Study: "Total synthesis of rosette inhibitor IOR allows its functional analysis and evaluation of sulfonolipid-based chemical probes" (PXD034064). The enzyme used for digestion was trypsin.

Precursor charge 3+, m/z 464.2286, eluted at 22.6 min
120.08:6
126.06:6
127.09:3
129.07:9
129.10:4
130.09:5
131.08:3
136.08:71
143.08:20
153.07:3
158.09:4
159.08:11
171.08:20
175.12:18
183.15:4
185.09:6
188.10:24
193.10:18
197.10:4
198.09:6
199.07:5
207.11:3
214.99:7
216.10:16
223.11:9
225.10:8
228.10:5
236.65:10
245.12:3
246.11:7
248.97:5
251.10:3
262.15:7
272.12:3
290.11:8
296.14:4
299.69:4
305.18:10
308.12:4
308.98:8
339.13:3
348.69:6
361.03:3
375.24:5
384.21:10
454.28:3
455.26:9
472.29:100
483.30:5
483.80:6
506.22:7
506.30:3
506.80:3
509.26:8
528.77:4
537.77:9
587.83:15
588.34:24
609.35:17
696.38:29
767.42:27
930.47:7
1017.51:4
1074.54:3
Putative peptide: NTTGSYASHPLSR
Certainty: very high, 99%
Mods: none
Formula: C58H91N19O21
Explained intensity: 70%
Bond coverage: 11 of 12
From protein: ABC transporter (PTSG_00881, F2TXR6)
Protein's organism: Salpingoeca rosetta
Residues whose order the peaks leave open: N1-T2
Identified fragments: y4 at 472.29; Imm-Y at 136.08; y6 at 696.38; y7 at 767.42; a2 at 188.10; y1 at 175.12; y5 at 609.35; b2 at 216.10; int(TG) at 159.08; y4++ at 236.65; y7++ at 384.21; y5++ at 305.18; int(SY-CO) at 223.11; y4-NH3 at 455.26; y10++ at 537.77; int(GSY-H2O) at 290.11; int(SH) at 225.10; y9++ at 509.26; y2 at 262.15; int(TGS) at 246.11; y8 at 930.47; b2-H2O at 198.09; y6++ at 348.69; int(TGS-H2O) at 228.10; y3 at 375.24; b2-NH3 at 199.07; int(GSY) at 308.12; y9 at 1017.51; y10-H2O++ at 528.77; int(ASH) at 296.14; y1-NH3 at 158.09; int(SH-CO) at 197.10; y10 at 1074.54; y4-H2O at 454.28; y2-NH3 at 245.12; int(SY) at 251.10; int(TG-CO) at 131.08